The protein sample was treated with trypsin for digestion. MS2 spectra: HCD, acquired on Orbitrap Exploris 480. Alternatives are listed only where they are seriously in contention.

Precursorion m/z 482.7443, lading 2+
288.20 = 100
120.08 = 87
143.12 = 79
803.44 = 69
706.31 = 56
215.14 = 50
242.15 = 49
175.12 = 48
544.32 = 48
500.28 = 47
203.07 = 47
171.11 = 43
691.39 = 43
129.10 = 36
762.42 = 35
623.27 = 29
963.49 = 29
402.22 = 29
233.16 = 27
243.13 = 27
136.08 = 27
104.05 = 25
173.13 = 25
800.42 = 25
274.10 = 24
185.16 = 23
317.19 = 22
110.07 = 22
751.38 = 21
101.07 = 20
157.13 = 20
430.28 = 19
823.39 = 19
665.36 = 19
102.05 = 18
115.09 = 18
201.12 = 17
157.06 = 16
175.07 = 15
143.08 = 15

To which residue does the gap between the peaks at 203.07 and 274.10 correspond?
The distance between the peaks is 71.03, which fits the residue mass of alanine (A), 71.04.

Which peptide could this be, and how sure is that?
SDAFNLAAR
Conf.: very high

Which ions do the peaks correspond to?
120.08 [imm(F)] | 175.07 [a2] | 175.12 [y1] | 203.07 [b2] | 274.10 [b3] | 317.19 [y3] | 430.28 [y4] | 544.32 [y5] | 691.39 [y6] | 762.42 [y7]

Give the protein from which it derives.
Filamentous hemagglutinin adherence factor (RL4382, Q1MB16, Rhizobium johnstonii), residues 410 to 418 (shared; other genes: 17).

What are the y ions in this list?
y1, y3, y4, y5, y6 and y7.